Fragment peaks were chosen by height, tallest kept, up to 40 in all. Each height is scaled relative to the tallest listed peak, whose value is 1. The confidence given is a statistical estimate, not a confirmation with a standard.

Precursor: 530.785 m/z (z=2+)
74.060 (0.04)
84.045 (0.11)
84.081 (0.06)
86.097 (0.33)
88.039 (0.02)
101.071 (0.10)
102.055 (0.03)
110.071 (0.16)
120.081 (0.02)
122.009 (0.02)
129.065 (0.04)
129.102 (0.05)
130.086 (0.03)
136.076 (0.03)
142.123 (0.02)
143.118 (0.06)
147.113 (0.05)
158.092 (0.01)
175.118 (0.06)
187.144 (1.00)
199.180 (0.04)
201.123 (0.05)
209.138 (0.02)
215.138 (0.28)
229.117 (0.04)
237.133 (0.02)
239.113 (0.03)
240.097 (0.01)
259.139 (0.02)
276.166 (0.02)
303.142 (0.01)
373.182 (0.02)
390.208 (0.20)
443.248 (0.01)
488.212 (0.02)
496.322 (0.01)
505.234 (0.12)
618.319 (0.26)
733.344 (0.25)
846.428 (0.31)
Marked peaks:
175.118 y1
276.166 y2
390.208 y3
505.234 y4
618.319 y5
733.344 y6
846.428 y7
215.138 b2
443.248 b4
158.092 y1-NH3
259.139 y2-NH3
373.182 y3-NH3
488.212 y4-NH3
74.060 a1
187.144 a2
201.123 int LD-CO
229.117 int LD
86.097 imm L/I
88.039 imm D
Rank 1: TLLDIDNTR (confidence 95%)
PTMs: none; Theoretical neutral mass: 1059.5560 Da; Share of listed intensity explained: 77%; Cleavages seen: 7 of 8; Order not shown by the fragments: T1-L2

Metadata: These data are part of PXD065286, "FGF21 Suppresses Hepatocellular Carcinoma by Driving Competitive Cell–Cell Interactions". Taxon: Canis lupus familiaris. Conditions of this sample: strain: MDCK; material: cells; genotype: FLAG-tagged ASK1 stable expression with tetracycline-inducible Scrib shRNA; extract: biotin switch, anti-FLAG immunoprecipitation of ASK1, trypsin digest. Protease used: trypsin. The mass spectrometer used for acquisition was Q Exactive.